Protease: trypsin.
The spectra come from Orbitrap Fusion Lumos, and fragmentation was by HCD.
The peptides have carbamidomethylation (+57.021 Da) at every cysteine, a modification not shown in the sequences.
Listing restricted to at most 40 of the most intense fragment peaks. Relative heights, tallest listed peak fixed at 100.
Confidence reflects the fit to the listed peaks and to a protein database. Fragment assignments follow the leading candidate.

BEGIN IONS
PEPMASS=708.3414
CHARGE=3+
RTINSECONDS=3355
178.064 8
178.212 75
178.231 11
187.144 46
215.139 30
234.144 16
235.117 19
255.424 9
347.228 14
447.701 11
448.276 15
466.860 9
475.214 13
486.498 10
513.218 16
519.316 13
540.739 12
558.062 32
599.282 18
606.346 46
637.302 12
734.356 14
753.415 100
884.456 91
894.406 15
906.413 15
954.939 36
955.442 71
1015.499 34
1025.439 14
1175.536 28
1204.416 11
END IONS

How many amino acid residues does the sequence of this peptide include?
It contains 17 residues.

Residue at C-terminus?
Residue: lysine (K).

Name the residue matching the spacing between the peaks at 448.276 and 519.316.
The residue mass of alanine (A) is 71.037, which matches the gap of 71.040.

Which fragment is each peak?
y7	753.415
y8	884.456
y15 2+ M+1	955.442
y6	606.346
a2	187.144
y15 2+	954.939
y9	1015.499
b2	215.139
y10	1175.536
internal-PH	235.117
y2	234.144
y4	448.276
y14 2+	906.413
y3	347.228
internal-PHEK(gg)Q	734.356
y5	519.316
internal-HEK(gg)Q	637.302

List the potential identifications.
1) LTPHEK(gg)QCMMFSATLSK: very strong, 99%

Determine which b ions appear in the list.
b2.